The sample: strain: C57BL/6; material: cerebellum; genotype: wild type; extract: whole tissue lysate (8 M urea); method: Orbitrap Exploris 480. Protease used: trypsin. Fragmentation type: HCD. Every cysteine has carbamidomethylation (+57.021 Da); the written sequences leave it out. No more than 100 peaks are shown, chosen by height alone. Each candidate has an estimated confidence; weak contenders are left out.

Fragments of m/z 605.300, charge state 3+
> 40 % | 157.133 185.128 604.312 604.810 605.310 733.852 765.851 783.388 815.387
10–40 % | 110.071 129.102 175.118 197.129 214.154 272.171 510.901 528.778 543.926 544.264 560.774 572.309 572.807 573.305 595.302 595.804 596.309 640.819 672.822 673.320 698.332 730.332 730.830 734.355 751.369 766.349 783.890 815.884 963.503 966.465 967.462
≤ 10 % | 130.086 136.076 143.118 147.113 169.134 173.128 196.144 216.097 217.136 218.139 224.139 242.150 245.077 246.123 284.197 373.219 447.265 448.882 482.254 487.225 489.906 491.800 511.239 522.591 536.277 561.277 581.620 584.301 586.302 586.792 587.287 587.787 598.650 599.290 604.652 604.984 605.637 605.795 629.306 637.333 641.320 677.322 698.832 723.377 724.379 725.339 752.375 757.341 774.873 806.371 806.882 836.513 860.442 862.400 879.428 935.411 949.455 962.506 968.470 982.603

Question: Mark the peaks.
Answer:
ion	m/z
y1 +R	175.118
y9++	560.774
y10++ +H	629.306
y11++ +S	672.822
y12++ +D	730.332
y13++ +A	765.851
y13+++	510.901
y14++ +V	815.387
y14+++	543.926
y15+++ +L	581.620
b2 +AL	185.128
b3 +V	284.197
y9-CH4SO++	528.778
y11-CH4SO++	640.819
y12-CH4SO++	698.332
y13-CH4SO++	733.852
y13-NH3++	757.341
y14-CH4SO++	783.388
a2	157.133
p-H2O+++	599.290
imm H	110.071
y13+++ iso1	511.239
y14+++ iso1	544.264
y9++ iso1	561.277
y11-CH4SO++ iso1	641.320
y11++ iso1	673.320
y12-CH4SO++ iso1	698.832
y12++ iso1	730.830
y13-CH4SO++ iso1	734.355
y13++ iso1	766.349
y14-CH4SO++ iso1	783.890
y14++ iso1	815.884

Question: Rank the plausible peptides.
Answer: ALVADSHPESERISM[+15.9949]R 99%